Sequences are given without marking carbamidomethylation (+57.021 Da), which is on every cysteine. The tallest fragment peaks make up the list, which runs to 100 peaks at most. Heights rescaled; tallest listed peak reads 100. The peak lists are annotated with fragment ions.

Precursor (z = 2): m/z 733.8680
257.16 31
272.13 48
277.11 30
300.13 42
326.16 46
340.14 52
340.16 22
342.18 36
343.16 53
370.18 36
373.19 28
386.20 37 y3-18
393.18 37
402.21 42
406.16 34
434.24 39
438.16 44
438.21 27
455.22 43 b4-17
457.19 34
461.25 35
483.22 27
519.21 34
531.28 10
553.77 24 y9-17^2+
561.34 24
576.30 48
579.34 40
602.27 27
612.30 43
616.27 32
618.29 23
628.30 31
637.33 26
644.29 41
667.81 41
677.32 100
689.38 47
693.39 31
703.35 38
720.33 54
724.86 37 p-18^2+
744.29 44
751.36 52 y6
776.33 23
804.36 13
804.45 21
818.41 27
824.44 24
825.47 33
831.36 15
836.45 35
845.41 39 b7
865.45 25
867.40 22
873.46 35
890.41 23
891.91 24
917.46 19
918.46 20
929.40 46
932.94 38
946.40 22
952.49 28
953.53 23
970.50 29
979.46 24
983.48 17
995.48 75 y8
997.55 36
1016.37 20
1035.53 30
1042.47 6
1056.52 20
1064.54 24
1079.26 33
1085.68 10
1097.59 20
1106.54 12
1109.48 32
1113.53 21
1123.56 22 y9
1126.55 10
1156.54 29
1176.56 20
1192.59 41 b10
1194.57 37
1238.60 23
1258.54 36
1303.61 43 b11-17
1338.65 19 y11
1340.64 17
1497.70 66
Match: KTNQMLEAFEQK - 90%
Chemical formula: C63H103N17O21S
Calculated mass: 1465.7235 Da
Error: -1.4 ppm
Intensity explained: 14%
Bonds covered: 6 of 11
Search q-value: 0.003
Stretches of unproven order: T2-N3, M5-L6, A8-E10, Q11-K12

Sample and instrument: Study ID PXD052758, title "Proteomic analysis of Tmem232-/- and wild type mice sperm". Biological source: Mus musculus. Conditions of this sample: material: sperm from caudal epididymis; time: 8 weeks old; multiplexed genotypes: Tmem232 knockout and wild type. Proteins were digested with trypsin. Acquisition instrument: timsTOF Pro. Peaks come from MaxQuant's processed lists, in which most multiply charged fragments are given as 1+.